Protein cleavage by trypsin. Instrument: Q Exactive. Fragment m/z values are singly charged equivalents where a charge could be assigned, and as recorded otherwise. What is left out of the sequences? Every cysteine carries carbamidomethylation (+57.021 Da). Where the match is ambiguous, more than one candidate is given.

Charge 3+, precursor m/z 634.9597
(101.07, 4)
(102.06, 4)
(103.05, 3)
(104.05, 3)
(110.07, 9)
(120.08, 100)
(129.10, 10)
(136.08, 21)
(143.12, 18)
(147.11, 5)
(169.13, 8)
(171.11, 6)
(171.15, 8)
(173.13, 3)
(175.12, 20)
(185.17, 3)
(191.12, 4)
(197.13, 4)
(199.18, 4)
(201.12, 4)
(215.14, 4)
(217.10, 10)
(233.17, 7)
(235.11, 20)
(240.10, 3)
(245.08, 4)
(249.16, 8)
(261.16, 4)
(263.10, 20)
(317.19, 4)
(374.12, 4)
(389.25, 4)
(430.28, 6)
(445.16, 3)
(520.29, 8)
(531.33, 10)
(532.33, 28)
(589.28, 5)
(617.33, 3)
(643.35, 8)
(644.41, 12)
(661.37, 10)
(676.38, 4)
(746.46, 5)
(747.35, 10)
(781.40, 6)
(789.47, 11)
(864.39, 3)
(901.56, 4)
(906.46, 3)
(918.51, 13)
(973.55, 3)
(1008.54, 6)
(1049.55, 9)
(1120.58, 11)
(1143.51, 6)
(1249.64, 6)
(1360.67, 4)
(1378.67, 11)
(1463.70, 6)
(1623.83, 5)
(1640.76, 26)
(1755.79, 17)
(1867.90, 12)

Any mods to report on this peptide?
No reportable modification.

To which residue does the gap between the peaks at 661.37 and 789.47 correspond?
For a gap of 128.10, the match is lysine (K), with residue mass 128.09.

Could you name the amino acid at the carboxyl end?
R (arginine).

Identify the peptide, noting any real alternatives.
* FDFDEEAMEKEPLFR (prob. 0.99)

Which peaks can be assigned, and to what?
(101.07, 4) ?
(102.06, 4) E immonium
(103.05, 3) ?
(104.05, 3) M immonium
(110.07, 9) ?
(120.08, 100) F immonium
(129.10, 10) ?
(136.08, 21) ?
(143.12, 18) ?
(147.11, 5) ?
(169.13, 8) ?
(171.11, 6) ?
(171.15, 8) ?
(173.13, 3) ?
(175.12, 20) y1
(185.17, 3) ?
(191.12, 4) ?
(197.13, 4) ?
(199.18, 4) ?
(201.12, 4) ?
(215.14, 4) ?
(217.10, 10) ?
(233.17, 7) internal LF-CO
(235.11, 20) a2
(240.10, 3) ?
(245.08, 4) internal DE
(249.16, 8) ?
(261.16, 4) internal LF
(263.10, 20) b2
(317.19, 4) ?
(374.12, 4) internal DEE
(389.25, 4) ?
(430.28, 6) ?
(445.16, 3) internal DEEA
(520.29, 8) ?
(531.33, 10) ?
(532.33, 28) y4
(589.28, 5) ?
(617.33, 3) ?
(643.35, 8) y5-H2O
(644.41, 12) ?
(661.37, 10) y5
(676.38, 4) ?
(746.46, 5) ?
(747.35, 10) y12++
(781.40, 6) ?
(789.47, 11) y6
(864.39, 3) ?
(901.56, 4) ?
(906.46, 3) ?
(918.51, 13) y7
(973.55, 3) ?
(1008.54, 6) ?
(1049.55, 9) y8
(1120.58, 11) y9
(1143.51, 6) ?
(1249.64, 6) y10
(1360.67, 4) y11-H2O
(1378.67, 11) y11
(1463.70, 6) ?
(1623.83, 5) ?
(1640.76, 26) y13
(1755.79, 17) y14
(1867.90, 12) ?

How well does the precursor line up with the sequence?
The m/z calculates to 634.9575, so the error is +3.5 ppm.

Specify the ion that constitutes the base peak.
m/z 120.08 = F immonium; the immonium ion of phenylalanine.

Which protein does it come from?
Phospholipid-transporting ATPase, putative (Tb11.52.0018, Q382N5), residues 688 to 702.